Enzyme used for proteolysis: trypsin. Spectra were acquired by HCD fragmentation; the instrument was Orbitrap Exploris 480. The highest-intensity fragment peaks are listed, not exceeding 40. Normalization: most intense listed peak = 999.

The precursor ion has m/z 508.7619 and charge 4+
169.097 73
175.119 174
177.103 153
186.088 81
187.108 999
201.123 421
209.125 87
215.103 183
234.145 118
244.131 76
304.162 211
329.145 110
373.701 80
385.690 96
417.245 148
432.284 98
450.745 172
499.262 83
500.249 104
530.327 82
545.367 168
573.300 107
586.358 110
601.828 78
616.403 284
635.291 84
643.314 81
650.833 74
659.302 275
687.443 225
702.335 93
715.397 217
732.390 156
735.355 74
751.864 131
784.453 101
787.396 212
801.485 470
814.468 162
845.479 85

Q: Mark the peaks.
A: 175.119: y(1), 304.162: y(2), 417.245: y(3), 209.125: y(3) 2+, 530.327: y(4), 732.390: y(6), 845.479: y(7), 601.828: y(10) 2+, 573.300: b(5), 702.335: b(6), 650.833: b(11) 2+, 751.864: b(13) 2+

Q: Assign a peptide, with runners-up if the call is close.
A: SSRIEEQNDKISDLIER (99%)

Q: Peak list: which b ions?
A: b5, b6, b11 and b13.

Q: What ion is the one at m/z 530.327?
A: m/z 530.327 represents y(4), namely the last 4 residues (LIER), charge 1+.

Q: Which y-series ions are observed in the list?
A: y1, y2, y3, y4, y6, y7 and y10.

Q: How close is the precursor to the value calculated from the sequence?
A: The m/z calculates to 508.7631, so the error is -2.3 ppm.